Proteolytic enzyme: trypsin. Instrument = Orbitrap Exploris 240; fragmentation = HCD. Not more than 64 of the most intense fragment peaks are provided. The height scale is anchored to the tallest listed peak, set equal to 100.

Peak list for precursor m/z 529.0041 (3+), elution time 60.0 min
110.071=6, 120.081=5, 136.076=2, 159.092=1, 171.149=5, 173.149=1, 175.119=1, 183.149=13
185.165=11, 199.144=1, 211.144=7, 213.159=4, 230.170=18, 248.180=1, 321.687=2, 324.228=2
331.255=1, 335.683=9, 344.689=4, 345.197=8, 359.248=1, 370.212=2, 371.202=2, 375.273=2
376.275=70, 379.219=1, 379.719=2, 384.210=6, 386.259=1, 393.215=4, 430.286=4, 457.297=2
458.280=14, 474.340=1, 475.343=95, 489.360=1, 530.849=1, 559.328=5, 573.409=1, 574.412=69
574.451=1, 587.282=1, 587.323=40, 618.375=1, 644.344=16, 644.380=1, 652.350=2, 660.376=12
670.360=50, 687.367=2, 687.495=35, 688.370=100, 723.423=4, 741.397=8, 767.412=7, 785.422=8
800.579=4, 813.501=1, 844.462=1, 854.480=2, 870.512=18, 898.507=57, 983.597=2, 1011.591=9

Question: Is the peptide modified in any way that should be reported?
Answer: Yes. The peptide carries the following: a TMT 6/10/11-plex tag on the N-terminus and a TMT 6/10/11-plex tag on K10.

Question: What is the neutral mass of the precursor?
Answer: Result 1583.990 Da; calc: (m/z − 1.00728) × 3.

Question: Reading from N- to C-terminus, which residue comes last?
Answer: Lysine [K].

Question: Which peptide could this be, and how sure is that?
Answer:
1. [TMT6plex]-DLETPIIVVK[TMT6plex]: near certain

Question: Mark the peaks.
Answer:
m/z 171.149: int. VV-CO
m/z 183.149: int. PI-CO
m/z 185.165: int. IV-CO
m/z 199.144: int. VV
m/z 211.144: int. PI
m/z 213.159: int. IV
m/z 230.170: whole tag
m/z 324.228: int. PII
m/z 345.197: b1
m/z 359.248: y1-NH3
m/z 376.275: y1
m/z 430.286: a2
m/z 458.280: b2
m/z 475.343: y2
m/z 559.328: a3
m/z 574.412: y3
m/z 587.323: b3
m/z 660.376: a4
m/z 670.360: b4-H2O
m/z 687.495: y4
m/z 688.370: b4
m/z 767.412: b5-H2O
m/z 785.422: b5
m/z 800.579: y5
m/z 870.512: a6
m/z 898.507: b6
m/z 983.597: a7
m/z 1011.591: b7